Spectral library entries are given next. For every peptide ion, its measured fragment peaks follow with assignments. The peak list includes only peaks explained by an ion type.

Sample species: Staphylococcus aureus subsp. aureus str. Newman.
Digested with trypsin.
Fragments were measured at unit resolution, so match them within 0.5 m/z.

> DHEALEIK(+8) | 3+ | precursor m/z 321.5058
397.28=100 = y(3);
453.18=80 = b(4);
283.64=41 = b(5)++;
379.26=37 = y(3)-H2O;
268.22=29 = y(2);
566.29=23 = b(5);
348.11=21 = b(6)++;
255.75=16 = y(4)++;
510.40=7 = y(4);
199.10=6 = y(3)++;
382.25=4 = b(3);
155.13=4 = y(1);
454.16=3 = b(4) iso1;
137.16=3 = y(1)-H2O;
435.24=3 = b(4)-H2O;
548.24=3 = b(5)-H2O;
227.04=2 = b(4)++;
695.32=2 = b(6)
Probability correct: 0.99

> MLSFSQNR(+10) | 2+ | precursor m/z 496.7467
487.56=100 = precursor-H2O++;
748.39=91 = y(6);
217.03=25 = a(2);
479.08=23 = b(4);
730.46=19 = y(6)-H2O;
245.09=19 = b(2);
661.44=16 = y(5);
514.29=16 = y(4);
461.14=14 = b(4)-H2O;
365.67=11 = y(6)-H2O++;
332.21=6 = b(3);
427.29=6 = y(3);
861.59=6 = y(7);
299.14=3 = y(2);
185.06=3 = y(1)
Probability correct: 0.99

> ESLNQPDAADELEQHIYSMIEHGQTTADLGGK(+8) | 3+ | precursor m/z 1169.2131
1467.91=100 = y(27)++;
1361.87=13 = y(25)++;
1290.88=12 = y(23)++;
1459.04=12 = y(27)-H2O++ or y(27)-NH3++;
1326.32=10 = y(24)++;
1233.50=10 = y(22)++;
1059.95=8 = y(29)+++;
1523.65=8 = b(14)-NH3;
983.45=5 = y(18)++;
554.35=3 = b(5)-H2O;
572.46=3 = b(5);
1334.84=2 = y(13);
777.00=2 = y(15)++;
955.60=2 = y(10);
1715.94=2 = y(16);
555.32=1 = b(5)-H2O iso1
Probability correct: 0.99